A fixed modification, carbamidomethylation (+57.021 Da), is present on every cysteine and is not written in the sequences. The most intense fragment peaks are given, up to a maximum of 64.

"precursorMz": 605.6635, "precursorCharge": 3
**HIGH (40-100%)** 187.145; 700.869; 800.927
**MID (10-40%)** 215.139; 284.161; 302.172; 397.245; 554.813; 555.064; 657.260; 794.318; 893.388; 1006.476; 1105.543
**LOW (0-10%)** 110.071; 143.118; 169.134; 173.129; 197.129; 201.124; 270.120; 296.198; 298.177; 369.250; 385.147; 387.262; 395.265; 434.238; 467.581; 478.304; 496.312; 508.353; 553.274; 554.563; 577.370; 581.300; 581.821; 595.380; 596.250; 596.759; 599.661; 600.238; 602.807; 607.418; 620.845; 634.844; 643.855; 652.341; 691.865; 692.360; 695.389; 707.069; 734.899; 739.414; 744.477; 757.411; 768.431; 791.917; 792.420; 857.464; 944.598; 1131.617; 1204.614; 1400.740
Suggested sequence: TLSLPVVVIVHGSQDHN 99%
Precursor error: +0.0 ppm | Matched intensity: 82% | Bond coverage: 14 of 16 | Source protein: Signal transducer and activator of transcription 5A (STAT5A, P42229) | Residues: 461-477 | Measured neutral mass: 1813.969 Da | Residues the ladder does not order: S13-Q14, H16-N17
Labelled peaks: 700.869: y13(2+), 187.145: a2, 800.927: y15(2+), 215.139: b2, 284.161: b3-18, 302.172: b3, 893.388: y8, 794.318: y7, 1006.476: y9, 397.245: b4-18, 1105.543: y10, 657.260: y6, 296.198: int. PVV, 757.411: y14(2+), 602.807: y11(2+), 197.129: b2-18, 395.265: int. PVVV, 692.360: y13-17(2+), 508.353: int. PVVVI, 599.661: precursor-18(3+), 792.420: y15-17(2+), 1204.614: y11, 607.418: int. PVVVIV, 270.120: y2, 791.917: y15-18(2+), 173.129: int. LS-28, 691.865: y13-18(2+), 652.341: y12(2+), 553.274: y10(2+), 201.124: int. LS, 298.177: int. SLP, 857.464: y16(2+), 600.238: y5, 110.071: immonium H, 1400.740: y13, 385.147: y3

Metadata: Sample organism: Homo sapiens. Fragmentation | HCD.